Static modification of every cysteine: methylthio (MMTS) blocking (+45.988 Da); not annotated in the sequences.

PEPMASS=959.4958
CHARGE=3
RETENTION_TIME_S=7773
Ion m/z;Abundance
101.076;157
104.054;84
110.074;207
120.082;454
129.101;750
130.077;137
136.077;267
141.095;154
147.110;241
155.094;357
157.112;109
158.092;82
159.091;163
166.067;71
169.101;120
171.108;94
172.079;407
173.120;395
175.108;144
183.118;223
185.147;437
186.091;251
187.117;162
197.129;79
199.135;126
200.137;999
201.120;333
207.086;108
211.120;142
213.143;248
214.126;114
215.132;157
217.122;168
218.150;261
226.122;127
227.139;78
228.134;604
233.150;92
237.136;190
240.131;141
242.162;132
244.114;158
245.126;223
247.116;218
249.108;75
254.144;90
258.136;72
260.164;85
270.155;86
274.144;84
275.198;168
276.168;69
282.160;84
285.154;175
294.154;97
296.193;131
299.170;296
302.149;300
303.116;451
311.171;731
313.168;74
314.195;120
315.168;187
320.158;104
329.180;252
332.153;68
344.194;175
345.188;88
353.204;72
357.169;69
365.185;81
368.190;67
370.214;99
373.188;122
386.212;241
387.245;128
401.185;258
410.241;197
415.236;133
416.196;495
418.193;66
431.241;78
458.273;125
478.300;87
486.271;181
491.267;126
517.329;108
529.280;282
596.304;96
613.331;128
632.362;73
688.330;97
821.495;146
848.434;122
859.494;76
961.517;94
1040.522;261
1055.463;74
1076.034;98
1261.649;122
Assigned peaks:
y1+ +K: 147.11
y4+ +IEK: 517.33
y5+ +D: 632.36
y7+ +SE: 848.43
y8+ +L: 961.52
y11+ +TAQ: 1261.65
y19++: 1040.52
y20++ +A: 1076.03
b2+ +NI: 228.13
b3+ +T: 329.18
b6+ +VNA: 613.33
y1-H2O+: 129.10
y12-NH3++: 688.33
b3-H2O+: 311.17
b4-H2O+: 410.24
b6-NH3+: 596.30
a2+: 200.14
internal VNA: 285.15
internal NAI: 299.17
internal PGF: 302.15
internal TVN: 315.17
internal APGF: 373.19
internal PGFI: 415.24
internal PGFIA: 486.27
M immonium: 104.05
F immonium: 120.08
ID: NITVNAIAPGFIASDMTAQLSEDIEKK (prob. 0.90)
Theoretical neutral mass: 2875.4637 Da
Precursor mass error: +0.6 ppm
Explained intensity: 37%
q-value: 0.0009
From protein: 3-oxoacyl-[acyl-carrier-protein] reductase (KY290_028956, A0ABQ7UKZ5)
Observed mass: 2875.466 Da

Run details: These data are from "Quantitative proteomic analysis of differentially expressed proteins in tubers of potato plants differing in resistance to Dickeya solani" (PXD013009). Source organism: Solanum tuberosum. Conditions of this sample: material: tuber tissue. The enzyme used for digestion was trypsin. Tandem mass spectra were obtained on Q Exactive.